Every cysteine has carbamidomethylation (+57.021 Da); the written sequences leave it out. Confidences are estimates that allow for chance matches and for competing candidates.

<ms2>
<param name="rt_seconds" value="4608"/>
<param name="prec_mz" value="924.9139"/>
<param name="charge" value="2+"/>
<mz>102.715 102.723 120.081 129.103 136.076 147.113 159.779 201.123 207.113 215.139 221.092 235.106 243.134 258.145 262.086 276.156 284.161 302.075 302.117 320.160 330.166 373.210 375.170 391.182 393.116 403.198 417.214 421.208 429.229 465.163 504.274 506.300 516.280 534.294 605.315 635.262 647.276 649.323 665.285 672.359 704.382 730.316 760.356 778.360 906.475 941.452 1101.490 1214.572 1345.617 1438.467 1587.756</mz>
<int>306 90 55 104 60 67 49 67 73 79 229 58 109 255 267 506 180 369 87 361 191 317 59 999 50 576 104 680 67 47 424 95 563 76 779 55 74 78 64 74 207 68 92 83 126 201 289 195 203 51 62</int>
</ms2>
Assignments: 276.156 y2; 373.210 y3; 1101.490 y10; 262.086 b2; 258.145 y2-18; 1345.617 y12; 941.452 y9; 1214.572 y11; 129.103 y1-18; 672.359 y6; 147.113 y1; 1587.756 y14; 375.170 b3; 635.262 b5
Plausible peptides: {"TCLEMLCGPDGELPEK": "near certain, 99%"}
Formula: C76H125N19O28S3; Calculated mass: 1847.8104 Da; Precursor error: +1.6 ppm; Cleavages seen: 10 of 15

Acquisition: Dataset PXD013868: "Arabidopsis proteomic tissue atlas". The sample derives from Arabidopsis thaliana. Tissues homogenized, trypsin digested; full proteome fractionated by hydrophilic strong anion exchange (24 fractions), phosphopeptides IMAC-enriched and basic RP fractionated; native SEC (Superose 6, 80 fractions); DDA on Q Exactive HF. Sample conditions: strain: Columbia-0; genotype: wild type. The protein sample was treated with trypsin for digestion. Instrument and fragmentation method: Q Exactive HF, HCD.